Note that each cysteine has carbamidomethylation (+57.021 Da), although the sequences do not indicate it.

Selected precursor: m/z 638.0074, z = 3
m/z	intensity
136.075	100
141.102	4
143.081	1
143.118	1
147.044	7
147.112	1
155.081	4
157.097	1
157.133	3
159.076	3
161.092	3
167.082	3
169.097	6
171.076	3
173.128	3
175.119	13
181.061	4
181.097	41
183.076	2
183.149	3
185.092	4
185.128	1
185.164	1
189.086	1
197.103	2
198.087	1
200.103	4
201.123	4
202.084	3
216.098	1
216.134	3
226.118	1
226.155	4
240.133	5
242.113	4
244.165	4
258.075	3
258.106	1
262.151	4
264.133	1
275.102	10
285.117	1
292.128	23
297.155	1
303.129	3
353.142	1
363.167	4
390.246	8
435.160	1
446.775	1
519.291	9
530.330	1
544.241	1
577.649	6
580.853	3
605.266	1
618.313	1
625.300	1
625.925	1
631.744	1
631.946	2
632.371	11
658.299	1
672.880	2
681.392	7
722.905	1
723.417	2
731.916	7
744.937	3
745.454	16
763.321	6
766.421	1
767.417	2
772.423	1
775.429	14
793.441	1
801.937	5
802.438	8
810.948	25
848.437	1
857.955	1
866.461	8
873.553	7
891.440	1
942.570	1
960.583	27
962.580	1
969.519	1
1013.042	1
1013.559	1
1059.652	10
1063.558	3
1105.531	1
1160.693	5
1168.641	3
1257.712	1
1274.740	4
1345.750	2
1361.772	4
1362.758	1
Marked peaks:
* 175.119 = y1 +R
* 262.151 = y2 +S
* 390.246 = y3 +K
* 519.291 = y4 +E
* 632.371 = y5 +L
* 745.454 = y6 +L
* 873.553 = y7 +K
* 960.583 = y8 +S
* 1059.652 = y9 +V
* 530.330 = y9++
* 1160.693 = y10 +T
* 580.853 = y10++
* 1274.740 = y11 +N
* 1361.772 = y12 +S
* 681.392 = y12++
* 731.916 = y13++ +T
* 775.429 = y14++ +S
* 810.948 = y15++ +A
* 292.128 = b2 +YQ
* 363.167 = b3 +A
* 942.570 = y8-H2O
* 1257.712 = y11-NH3
* 672.880 = y12-NH3++
* 722.905 = y13-H2O++
* 766.421 = y14-H2O++
* 801.937 = y15-H2O++
* 802.438 = y15-NH3++
* 866.461 = y16-NH3++
* 275.102 = b2-NH3
* 264.133 = a2
* 159.076 = internal AS
* 161.092 = internal ST-CO
* 171.076 = internal ST-H2O
* 173.128 = internal TV-CO
* 189.086 = internal ST
* 198.087 = internal NT-H2O
* 200.103 = internal QA
* 201.123 = internal TV
* 216.098 = internal NT
* 216.134 = internal SK
* 285.117 = internal TSN-H2O
* 303.129 = internal TSN
* 136.075 = immonium Y
Suggested sequence: YQASTSNTVSKLLEKSR
Match confidence: firm
Precursor mass error: -3.0 ppm
Share of listed intensity explained: 68%
Cleavages seen: 15 of 16
Order taken from the database: Y1-Q2

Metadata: This sample is of Homo sapiens origin. Sample details: clinical group: rheumatoid arthritis; material: CD14+ monocytes; method: LC-MS/MS Q Exactive. Digestion: trypsin. The experiment used HCD for fragmentation.